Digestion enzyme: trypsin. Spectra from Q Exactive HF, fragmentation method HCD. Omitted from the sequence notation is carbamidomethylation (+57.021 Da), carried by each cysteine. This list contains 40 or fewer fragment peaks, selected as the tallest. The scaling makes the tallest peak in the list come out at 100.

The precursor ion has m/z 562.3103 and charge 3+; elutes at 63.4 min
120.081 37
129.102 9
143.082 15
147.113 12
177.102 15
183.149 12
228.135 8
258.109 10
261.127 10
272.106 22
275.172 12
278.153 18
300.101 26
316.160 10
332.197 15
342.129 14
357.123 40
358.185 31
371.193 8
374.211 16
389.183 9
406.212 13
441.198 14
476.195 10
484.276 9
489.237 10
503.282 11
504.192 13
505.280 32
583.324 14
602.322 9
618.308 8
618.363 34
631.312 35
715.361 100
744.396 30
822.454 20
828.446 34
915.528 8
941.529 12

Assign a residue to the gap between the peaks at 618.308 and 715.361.
That is a gap of 97.053, so it matches proline (P) (residue mass 97.053).

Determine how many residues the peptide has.
It contains 15 residues.

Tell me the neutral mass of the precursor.
1683.909 Da = 3 × (m/z − 1.00728).

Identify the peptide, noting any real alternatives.
AADLIM[Oxidation]ILLPDEVQK
Reliability: very high, 99%

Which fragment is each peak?
129.10	y1-H2O
143.08	b2
147.11	y1
228.14	internal VQ
258.11	b3
261.13	internal IM[Oxidation]
275.17	y2
342.13	internal PDE
358.19	y6++
371.19	b4
374.21	internal LIM[Oxidation]
406.21	y7-NH3++
441.20	internal PDEV
484.28	b5
489.24	internal DLIM[Oxidation]
503.28	y4
618.31	y5
631.31	b6
715.36	y6
744.40	b7
828.45	y7
941.53	y8